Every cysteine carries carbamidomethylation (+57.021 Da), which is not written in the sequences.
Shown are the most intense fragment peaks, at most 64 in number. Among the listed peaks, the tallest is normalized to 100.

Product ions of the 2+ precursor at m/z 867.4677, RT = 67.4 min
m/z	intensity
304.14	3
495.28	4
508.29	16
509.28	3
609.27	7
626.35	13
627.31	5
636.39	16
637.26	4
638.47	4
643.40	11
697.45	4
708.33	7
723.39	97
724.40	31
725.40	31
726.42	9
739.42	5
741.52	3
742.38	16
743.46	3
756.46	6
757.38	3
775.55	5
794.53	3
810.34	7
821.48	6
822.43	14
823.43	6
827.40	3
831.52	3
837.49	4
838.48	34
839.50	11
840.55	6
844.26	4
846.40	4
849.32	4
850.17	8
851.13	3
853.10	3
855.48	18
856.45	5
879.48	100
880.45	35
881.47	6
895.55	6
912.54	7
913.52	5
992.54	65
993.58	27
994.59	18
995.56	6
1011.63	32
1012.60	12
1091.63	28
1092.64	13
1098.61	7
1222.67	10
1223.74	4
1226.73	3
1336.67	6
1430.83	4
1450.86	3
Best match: ALVNNMVIGVSQGFER (confident)
Modifications: none | Theoretical neutral mass: 1732.8930 Da | Precursor error: +16.0 ppm | Backbone bonds with an ion: 12 of 15 | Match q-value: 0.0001 | Stretches of unproven order: A1-L2, G13-F14, E15-R16
Fragment matches: y2 = 304.14, b5-NH3 = 495.28, y4 = 508.29, y4 iso1 = 509.28, b6-NH3 = 626.35, b6-NH3 iso1 = 627.31, y5 = 636.39, y5 iso1 = 637.26, b6 = 643.40, y6 = 723.39, y6 iso1 = 724.40, b7-NH3 = 725.40, b7-NH3 iso1 = 726.42, b7 = 742.38, b7 iso1 = 743.46, y14²⁺ = 775.55, y7 = 822.43, y7 iso1 = 823.43, b8-H2O = 837.49, b8-NH3 = 838.48, b8-NH3 iso1 = 839.50, b8 = 855.48, b8 iso1 = 856.45, y8 = 879.48, y8 iso1 = 880.45, b9-NH3 = 895.55, b9 = 912.54, b9 iso1 = 913.52, y9 = 992.54, b10 = 1011.63, b10 iso1 = 1012.60, y10 = 1091.63, y10 iso1 = 1092.64, b11 = 1098.61, y11 = 1222.67, y11 iso1 = 1223.74, b12 = 1226.73, y12 = 1336.67, b14 = 1430.83, y13 = 1450.86

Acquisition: Sample details: organism: Azotobacter chroococcum; strain: NCIMB 8003; material: cells. Proteins were proteolysed with trypsin. Spectra were recorded on Orbitrap Fusion using CID fragmentation. Fragment m/z values are accurate only to about 0.5.